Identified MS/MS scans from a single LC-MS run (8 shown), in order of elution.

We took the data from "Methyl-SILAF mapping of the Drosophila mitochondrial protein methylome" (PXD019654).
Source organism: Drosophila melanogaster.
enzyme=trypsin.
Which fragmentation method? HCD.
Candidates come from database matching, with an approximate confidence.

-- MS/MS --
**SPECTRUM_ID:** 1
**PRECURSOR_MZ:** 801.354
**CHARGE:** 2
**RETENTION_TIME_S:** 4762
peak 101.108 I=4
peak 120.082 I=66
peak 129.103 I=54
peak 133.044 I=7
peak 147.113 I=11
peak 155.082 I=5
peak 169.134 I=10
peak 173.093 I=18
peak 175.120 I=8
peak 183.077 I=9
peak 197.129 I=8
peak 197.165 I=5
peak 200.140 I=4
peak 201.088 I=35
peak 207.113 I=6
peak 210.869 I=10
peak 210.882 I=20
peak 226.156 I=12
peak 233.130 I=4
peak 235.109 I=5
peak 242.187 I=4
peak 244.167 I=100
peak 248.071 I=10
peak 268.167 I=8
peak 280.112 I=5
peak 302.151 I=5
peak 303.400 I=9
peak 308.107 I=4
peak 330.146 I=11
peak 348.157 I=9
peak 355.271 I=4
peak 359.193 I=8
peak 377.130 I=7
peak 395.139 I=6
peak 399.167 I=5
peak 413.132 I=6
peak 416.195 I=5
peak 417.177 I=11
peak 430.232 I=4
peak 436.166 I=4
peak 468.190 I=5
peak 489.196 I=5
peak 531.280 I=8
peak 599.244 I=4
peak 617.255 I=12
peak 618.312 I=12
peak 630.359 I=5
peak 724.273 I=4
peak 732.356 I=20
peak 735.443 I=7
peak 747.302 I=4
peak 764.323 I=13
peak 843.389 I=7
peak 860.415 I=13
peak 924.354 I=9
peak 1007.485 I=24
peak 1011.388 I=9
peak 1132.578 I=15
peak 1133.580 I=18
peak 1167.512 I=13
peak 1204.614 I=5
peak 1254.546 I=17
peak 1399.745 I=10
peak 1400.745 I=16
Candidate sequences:
#1 EAFSC[Carbamidomethyl]FQNSTADPK (very strong, 99%)
Formula: C68H100N18O25S; Theoretical neutral mass: 1600.6828 Da; Matched intensity: 67%
Annotated peaks: 101.108: immonium K, 120.082: immonium F, 129.103: y1-H2O, 133.044: immonium C(cam), 147.113: y1, 173.093: a2, 183.077: b2-H2O, 201.088: b2, 207.113: int(FS-CO), 226.156: y2-H2O, 235.109: int(FS), 244.167: y2, 248.071: int(SC[Carbamidomethyl]), 280.112: int(C[Carbamidomethyl]F-CO), 308.107: int(C[Carbamidomethyl]F), 330.146: b3-H2O, 348.157: b3, 359.193: y3, 377.130: int(FSC[Carbamidomethyl]-H2O), 395.139: int(FSC[Carbamidomethyl]), 417.177: b4-H2O, 430.232: y4, 436.166: int(C[Carbamidomethyl]FQ), 531.280: y5, 618.312: y6, 724.273: b6-H2O, 732.356: y7, 843.389: y8-NH3, 860.415: y8, 1007.485: y9, 1167.512: y10, 1254.546: y11

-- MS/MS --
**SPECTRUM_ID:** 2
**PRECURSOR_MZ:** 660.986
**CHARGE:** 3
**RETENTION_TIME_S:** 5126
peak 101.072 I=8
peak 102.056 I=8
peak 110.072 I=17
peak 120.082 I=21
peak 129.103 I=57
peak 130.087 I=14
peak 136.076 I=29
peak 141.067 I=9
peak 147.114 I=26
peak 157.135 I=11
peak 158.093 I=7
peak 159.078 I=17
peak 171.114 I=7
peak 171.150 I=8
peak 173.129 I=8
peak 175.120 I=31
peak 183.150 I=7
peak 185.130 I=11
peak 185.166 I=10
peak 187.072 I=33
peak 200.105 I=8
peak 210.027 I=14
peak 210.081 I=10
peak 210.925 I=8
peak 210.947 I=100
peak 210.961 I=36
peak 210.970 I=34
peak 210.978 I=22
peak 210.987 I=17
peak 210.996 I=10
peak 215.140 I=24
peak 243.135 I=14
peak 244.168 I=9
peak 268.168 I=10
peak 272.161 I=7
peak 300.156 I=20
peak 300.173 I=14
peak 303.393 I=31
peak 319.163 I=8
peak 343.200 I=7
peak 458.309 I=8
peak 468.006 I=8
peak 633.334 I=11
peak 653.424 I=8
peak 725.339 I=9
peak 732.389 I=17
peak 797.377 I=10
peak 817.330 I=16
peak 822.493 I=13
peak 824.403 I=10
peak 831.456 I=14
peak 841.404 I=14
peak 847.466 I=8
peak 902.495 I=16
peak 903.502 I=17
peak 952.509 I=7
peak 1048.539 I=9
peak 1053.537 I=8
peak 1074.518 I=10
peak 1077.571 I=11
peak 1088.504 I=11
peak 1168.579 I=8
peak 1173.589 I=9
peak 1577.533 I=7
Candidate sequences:
#1 GELAQDEANTKVFC[Carbamidomethyl]VGDK (strong, 90%)
Formula: C83H133N23O31S; Theoretical neutral mass: 1979.9259 Da; Matched intensity: 28%
Annotated peaks: 101.072: immonium Q, 102.056: immonium E, 120.082: immonium F, 129.103: y1-H2O, 130.087: y1-NH3, 147.114: y1, 159.078: a2, 187.072: b2, 272.161: a3, 300.156: b3, 319.163: y3, 725.339: y6, 797.377: y14-NH3 2+, 824.403: y7, 841.404: y15 2+, 952.509: y8, 1053.537: y9

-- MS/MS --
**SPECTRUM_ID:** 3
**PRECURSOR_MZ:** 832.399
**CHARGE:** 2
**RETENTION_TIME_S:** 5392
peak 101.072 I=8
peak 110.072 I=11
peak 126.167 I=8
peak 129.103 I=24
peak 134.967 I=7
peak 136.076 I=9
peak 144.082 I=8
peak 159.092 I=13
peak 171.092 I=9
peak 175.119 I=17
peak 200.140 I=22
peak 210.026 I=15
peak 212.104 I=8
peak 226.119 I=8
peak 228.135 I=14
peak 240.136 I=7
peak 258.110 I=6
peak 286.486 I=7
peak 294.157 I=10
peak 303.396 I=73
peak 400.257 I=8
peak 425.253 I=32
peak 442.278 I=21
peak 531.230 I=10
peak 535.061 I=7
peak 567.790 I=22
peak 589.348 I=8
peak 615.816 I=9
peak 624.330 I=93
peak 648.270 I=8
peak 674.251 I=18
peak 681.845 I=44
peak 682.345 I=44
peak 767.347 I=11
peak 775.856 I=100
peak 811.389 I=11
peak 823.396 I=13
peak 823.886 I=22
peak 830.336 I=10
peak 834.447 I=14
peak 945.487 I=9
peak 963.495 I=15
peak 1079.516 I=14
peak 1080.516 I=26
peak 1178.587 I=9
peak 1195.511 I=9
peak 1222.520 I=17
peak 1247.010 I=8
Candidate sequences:
#1 WDDQRESGTFPGRI (strong, 90%)
Formula: C72H106N22O24; Theoretical neutral mass: 1662.7750 Da; Matched intensity: 41%
Annotated peaks: 101.072: immonium Q, 159.092: immonium W, 425.253: y4-NH3, 442.278: y4, 589.348: y5, 615.816: y11-NH3 2+, 624.330: y11 2+, 681.845: y12 2+, 682.345: y12 2+ isotope, 823.396: prec-H2O 2+, 823.886: prec-NH3 2+, 830.336: b6, 834.447: y8, 945.487: y9-H2O, 963.495: y9, 1222.520: b10

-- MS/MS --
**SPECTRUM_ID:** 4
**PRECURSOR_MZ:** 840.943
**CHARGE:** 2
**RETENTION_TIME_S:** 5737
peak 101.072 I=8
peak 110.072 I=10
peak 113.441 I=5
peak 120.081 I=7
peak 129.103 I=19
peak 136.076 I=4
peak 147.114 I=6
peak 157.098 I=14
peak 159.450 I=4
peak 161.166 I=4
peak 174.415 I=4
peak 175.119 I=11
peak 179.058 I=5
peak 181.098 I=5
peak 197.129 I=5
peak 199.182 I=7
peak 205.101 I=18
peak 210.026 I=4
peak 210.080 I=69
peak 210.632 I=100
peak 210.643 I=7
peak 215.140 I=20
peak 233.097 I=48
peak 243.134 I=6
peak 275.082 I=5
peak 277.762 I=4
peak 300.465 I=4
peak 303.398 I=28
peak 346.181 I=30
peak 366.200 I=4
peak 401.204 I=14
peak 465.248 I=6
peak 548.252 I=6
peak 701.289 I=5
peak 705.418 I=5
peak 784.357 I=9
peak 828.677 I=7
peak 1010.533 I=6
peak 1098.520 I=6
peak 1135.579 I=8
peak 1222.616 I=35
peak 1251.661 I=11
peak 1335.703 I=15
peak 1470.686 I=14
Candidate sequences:
#1 TMLISDDSITTDKLK (strong, 90%)
Formula: C71H125N17O27S; Theoretical neutral mass: 1679.8652 Da; Matched intensity: 30%
Annotated peaks: 129.103: y1-H2O, 147.114: y1, 205.101: a2, 233.097: b2, 346.181: b3, 705.418: y6, 1135.579: y10, 1222.616: y11, 1335.703: y12

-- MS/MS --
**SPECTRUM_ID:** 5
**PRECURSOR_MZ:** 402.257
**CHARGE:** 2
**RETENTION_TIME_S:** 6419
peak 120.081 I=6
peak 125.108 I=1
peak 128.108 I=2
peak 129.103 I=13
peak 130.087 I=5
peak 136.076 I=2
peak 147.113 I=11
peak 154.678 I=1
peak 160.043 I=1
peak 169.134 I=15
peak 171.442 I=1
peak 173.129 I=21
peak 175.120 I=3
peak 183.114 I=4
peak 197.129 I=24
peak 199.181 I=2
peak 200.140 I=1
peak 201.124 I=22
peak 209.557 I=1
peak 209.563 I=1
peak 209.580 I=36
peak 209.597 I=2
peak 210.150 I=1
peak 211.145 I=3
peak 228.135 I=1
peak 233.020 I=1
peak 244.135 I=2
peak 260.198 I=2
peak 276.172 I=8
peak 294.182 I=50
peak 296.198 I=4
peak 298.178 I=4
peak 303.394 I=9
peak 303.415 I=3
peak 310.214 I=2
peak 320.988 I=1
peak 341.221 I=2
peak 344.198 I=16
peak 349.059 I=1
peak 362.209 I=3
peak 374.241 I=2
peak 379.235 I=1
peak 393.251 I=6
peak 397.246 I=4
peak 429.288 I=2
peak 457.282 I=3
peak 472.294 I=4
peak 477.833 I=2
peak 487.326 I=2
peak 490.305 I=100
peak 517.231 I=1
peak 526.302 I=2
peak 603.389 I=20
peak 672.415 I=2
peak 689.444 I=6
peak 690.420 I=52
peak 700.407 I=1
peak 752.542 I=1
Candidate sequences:
#1 ISIPVFK (very strong, 99%)
Formula: C40H66N8O9; Theoretical neutral mass: 802.4953 Da; Matched intensity: 80%
Annotated peaks: 120.081: immonium F, 129.103: y1-H2O, 130.087: y1-NH3, 147.113: y1, 169.134: int(PV-CO), 173.129: a2, 183.114: b2-H2O, 197.129: int(PV), 201.124: b2, 211.145: int(IP), 276.172: y2-H2O, 294.182: y2, 296.198: b3-H2O, 298.178: int(SIP), 310.214: int(IPV), 344.198: int(PVF), 393.251: y3, 397.246: int(SIPV), 457.282: int(IPVF), 472.294: y4-H2O, 490.305: y4, 603.389: y5, 672.415: y6-H2O, 690.420: y6

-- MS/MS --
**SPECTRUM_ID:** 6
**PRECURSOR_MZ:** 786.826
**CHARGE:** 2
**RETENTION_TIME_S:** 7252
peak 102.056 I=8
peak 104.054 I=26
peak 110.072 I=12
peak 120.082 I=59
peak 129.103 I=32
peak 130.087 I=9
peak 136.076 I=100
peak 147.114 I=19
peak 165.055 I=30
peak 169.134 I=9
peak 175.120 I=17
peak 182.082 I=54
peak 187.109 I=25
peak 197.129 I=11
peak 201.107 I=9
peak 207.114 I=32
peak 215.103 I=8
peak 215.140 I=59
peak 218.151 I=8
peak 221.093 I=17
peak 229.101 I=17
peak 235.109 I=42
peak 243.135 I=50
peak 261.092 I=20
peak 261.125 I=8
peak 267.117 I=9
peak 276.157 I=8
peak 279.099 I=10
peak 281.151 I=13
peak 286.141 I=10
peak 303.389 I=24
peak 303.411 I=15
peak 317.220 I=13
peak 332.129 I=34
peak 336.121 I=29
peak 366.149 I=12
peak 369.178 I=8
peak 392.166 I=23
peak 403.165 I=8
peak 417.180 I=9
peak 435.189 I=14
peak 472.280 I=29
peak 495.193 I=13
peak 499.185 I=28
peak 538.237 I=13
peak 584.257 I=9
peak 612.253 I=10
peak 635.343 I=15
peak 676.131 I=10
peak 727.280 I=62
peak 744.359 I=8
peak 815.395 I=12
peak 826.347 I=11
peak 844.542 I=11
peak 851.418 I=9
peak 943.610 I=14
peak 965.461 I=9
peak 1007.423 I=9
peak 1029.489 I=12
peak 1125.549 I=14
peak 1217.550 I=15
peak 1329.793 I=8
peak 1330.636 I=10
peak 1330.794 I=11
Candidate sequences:
#1 AYMEAPMYGYDVY (very strong, 99%)
Formula: C73H97N13O22S2; Theoretical neutral mass: 1571.6313 Da; Matched intensity: 40%
Annotated peaks: 102.056: immonium E, 104.054: immonium M, 136.076: immonium Y, 182.082: y1, 207.114: a2, 235.109: b2, 281.151: y2, 332.129: int(MEA), 336.121: int(GYD), 366.149: b3, 392.166: int(PMY), 435.189: int(GYDV), 495.193: b4, 499.185: int(YGYD), 612.253: int(PMYGY), 727.280: int(PMYGYD), 1007.423: y8

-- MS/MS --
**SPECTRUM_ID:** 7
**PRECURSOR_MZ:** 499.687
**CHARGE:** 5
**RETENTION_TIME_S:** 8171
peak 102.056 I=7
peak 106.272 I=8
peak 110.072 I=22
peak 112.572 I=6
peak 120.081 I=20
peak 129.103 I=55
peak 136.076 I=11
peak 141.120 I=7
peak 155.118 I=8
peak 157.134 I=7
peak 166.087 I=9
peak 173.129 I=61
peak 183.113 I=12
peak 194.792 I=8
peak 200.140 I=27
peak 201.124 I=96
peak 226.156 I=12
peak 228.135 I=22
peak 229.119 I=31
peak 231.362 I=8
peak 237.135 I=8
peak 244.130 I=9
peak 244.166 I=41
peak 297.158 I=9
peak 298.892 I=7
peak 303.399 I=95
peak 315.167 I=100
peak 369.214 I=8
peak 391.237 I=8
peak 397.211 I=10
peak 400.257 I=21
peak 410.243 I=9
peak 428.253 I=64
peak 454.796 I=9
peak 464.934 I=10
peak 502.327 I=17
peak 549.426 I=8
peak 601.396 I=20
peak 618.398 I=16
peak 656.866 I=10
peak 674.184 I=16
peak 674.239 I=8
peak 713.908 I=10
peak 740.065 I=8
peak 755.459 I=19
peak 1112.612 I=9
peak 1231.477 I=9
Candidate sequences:
#1 TVNLVDLADKLTVEEVHVKFPK (strong, 90%)
Formula: C114H188N28O34; Theoretical neutral mass: 2493.3843 Da; Matched intensity: 69%
Annotated peaks: 102.056: immonium E, 110.072: immonium H, 120.081: immonium F, 129.103: y1-H2O, 173.129: a2, 183.113: b2-H2O, 200.140: int(NL-CO), 201.124: b2, 226.156: y2-H2O, 228.135: int(NL), 229.119: int(DL), 237.135: int(VH), 244.130: int(DK), 244.166: y2, 297.158: b3-H2O, 315.167: b3, 391.237: y3, 400.257: a4, 410.243: b4-H2O, 428.253: b4, 618.398: y5, 656.866: y11 2+, 755.459: y6, 1112.612: y9

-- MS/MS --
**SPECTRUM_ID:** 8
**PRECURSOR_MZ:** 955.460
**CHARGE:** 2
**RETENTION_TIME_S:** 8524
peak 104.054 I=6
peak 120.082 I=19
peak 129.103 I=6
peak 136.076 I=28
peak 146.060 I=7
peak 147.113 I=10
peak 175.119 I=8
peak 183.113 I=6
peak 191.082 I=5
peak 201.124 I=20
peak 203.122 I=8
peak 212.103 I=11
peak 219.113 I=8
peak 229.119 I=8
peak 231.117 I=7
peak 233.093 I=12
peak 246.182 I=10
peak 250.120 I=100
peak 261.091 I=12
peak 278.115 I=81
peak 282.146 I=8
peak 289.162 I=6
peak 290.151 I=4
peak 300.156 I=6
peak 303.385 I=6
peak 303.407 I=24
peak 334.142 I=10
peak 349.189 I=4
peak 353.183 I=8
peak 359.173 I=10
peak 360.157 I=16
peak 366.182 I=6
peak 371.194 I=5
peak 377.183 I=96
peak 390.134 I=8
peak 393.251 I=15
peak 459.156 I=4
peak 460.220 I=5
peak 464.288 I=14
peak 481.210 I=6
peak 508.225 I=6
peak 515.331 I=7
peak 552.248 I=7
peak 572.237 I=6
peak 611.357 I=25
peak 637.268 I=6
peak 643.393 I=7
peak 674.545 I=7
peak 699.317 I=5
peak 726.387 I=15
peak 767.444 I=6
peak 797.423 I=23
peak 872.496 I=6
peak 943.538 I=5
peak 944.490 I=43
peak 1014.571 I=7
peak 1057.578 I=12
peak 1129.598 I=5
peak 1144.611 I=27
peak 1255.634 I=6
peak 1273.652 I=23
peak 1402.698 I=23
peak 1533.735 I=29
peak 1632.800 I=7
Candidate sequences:
#1 NYVMEESIFADFAFVK (very strong, 99%)
Formula: C90H128N18O26S; Theoretical neutral mass: 1908.8968 Da; Matched intensity: 79%
Annotated peaks: 104.054: immonium M, 120.082: immonium F, 129.103: y1-H2O, 136.076: immonium Y, 147.113: y1, 183.113: int(SI-H2O), 201.124: int(SI), 203.122: int(VM-CO), 219.113: int(FA), 231.117: int(VM), 246.182: y2, 250.120: a2, 261.091: b2-NH3, 278.115: b2, 334.142: int(FAD), 349.189: a3, 359.173: b3-H2O, 360.157: b3-NH3, 366.182: int(FAF), 377.183: b3, 390.134: int(MEE), 393.251: y3, 464.288: y4, 481.210: int(FADF), 508.225: b4, 611.357: y5, 637.268: b5, 726.387: y6, 797.423: y7, 944.490: y8, 1057.578: y9, 1144.611: y10, 1255.634: y11-H2O, 1273.652: y11, 1402.698: y12, 1533.735: y13, 1632.800: y14